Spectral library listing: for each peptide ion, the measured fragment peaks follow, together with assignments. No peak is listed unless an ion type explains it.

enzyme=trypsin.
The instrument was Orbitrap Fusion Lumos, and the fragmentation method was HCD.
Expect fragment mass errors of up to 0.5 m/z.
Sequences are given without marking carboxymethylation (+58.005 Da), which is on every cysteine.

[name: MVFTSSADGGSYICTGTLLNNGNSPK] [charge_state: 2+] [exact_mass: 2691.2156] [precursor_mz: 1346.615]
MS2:
203.18   209 "a2"
231.17   299 "b2"
244.25   246 "y2"
331.28   188 "y3"
378.21   164 "b3"
479.31   149 "b4"
484.26   139 "y5-H2O"
502.35   425 "y5"
503.32   165 "y5 13C"
548.31   149 "b5-H2O"
616.38   215 "y6"
713.36   150 "y7-NH3"
730.40   496 "y7"
731.37   231 "y7 13C"
839.43   202 "b8"
843.47   405 "y8"
844.42   149 "y8 13C"
956.59   236 "y9"
957.55   136 "y9 13C"
1114.62   270 "y11"
1185.51   130 "b12-H2O"
1215.70   292 "y12"
1216.60   165 "y12 13C"
1359.60   135 "y13-NH3"
1376.66   1000 "y13"
1377.67   633 "y13 13C"
1489.76   514 "y14"
1490.76   436 "y14 13C"
1652.79   318 "y15"
1653.77   208 "y15 13C"
1739.86   160 "y16"
1740.82   200 "y16 13C"
1853.85   240 "y18"
1854.83   246 "y18 13C"
1968.86   145 "y19"
1969.92   213 "y19 13C"
$$$$
How sure: 99%